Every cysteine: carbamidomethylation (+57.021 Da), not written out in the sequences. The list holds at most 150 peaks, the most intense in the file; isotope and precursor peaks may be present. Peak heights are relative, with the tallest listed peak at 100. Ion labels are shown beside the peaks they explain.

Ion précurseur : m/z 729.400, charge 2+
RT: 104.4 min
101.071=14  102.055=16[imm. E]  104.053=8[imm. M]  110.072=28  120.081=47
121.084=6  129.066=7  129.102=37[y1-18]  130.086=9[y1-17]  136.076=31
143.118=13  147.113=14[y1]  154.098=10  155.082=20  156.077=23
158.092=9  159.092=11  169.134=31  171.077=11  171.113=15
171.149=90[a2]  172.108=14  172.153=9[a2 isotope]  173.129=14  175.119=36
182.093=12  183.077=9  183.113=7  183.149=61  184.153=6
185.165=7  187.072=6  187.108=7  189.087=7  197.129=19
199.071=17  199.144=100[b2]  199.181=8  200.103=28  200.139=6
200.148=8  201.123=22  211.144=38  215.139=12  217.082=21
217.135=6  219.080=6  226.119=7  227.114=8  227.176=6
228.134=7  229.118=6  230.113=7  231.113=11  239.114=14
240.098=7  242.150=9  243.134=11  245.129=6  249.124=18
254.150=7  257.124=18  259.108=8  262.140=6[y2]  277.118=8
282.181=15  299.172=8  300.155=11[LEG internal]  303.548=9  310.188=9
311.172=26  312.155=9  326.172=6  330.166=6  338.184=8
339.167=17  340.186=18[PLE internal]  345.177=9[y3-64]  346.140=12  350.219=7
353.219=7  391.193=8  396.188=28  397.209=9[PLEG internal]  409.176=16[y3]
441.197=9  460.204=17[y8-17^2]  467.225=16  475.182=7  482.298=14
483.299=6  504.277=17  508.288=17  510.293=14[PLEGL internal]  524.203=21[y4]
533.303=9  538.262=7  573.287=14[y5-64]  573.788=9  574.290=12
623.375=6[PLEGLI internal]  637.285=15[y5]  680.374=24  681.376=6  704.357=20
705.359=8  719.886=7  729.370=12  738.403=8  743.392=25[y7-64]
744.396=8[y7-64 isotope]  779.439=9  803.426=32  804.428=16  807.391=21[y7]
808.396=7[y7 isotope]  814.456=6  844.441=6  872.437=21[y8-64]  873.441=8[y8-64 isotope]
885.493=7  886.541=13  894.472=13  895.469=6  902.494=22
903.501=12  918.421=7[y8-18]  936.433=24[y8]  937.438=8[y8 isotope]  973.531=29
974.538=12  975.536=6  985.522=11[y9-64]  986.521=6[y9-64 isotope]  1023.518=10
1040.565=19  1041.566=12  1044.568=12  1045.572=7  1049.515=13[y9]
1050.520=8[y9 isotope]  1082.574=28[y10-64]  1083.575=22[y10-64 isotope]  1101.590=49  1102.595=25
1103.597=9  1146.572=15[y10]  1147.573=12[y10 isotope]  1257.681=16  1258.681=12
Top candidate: VVLPLEGLIDM(+15.99)DK (confidence 0.99)
Mods: oxidation on M11
Elemental formula: C65H112N14O21S
Monoisotopic mass: 1456.7847 Da
Intensity explained: 31%
Bond coverage: 10 of 12
Protein: Valine--tRNA ligase (valS, Q931Q1)
Neutral mass: 1456.785 Da
Stretches of unproven order: G7-L8
Probably co-isolated: QAGVGAAVVAELSER (2+), giving y1 (175.119), b2 (200.103), b3 (257.124), y3 (391.193), y4 (504.277), y6 (704.357), y7 (803.426), y8 (902.494), y9 (973.531), y10 (1044.568), y11 (1101.590), y13 (1257.681)

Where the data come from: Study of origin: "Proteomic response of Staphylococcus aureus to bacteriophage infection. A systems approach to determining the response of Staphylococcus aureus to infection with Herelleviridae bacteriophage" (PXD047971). The sample is from Staphylococcus aureus. Recorded for this sample: strain: SA191REV (sequence type 239); material: cells; medium: LB. Proteins were digested with trypsin. Which instrument? Q Exactive HF.